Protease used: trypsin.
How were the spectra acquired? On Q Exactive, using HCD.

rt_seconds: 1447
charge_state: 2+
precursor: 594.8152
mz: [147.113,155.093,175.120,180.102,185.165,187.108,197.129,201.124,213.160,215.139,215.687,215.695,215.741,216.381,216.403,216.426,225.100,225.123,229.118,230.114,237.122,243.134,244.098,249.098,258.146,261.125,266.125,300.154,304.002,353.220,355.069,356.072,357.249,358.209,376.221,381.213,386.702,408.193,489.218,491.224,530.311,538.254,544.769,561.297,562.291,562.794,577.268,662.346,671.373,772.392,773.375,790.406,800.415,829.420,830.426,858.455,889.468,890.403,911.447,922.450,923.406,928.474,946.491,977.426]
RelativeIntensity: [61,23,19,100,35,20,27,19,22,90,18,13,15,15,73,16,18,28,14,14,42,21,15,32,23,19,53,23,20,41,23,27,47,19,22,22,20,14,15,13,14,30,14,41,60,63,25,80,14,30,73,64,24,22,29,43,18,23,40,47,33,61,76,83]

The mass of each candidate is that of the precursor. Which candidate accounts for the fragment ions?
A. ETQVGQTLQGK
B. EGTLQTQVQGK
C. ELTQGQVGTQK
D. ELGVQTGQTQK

D, sequence ELGVQTGQTQK. Matches (b and y ions) = 1 for A, 1 for B, 4 for C and 9 for D.

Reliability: 0.99
Matched peaks: 147.113 (y1+); 376.221 (y3+); 561.297 (y5+); 662.346 (y6+); 790.406 (y7+); 889.468 (y8+); 946.491 (y9+); 243.134 (b2+); 300.154 (b3+); 258.146 (y2-NH3+); 358.209 (y3-H2O+); 772.392 (y7-H2O+); 773.375 (y7-NH3+); 386.702 (y7-H2O++); 928.474 (y9-H2O+); 225.123 (b2-H2O+); 381.213 (b4-H2O+); 215.139 (a2+)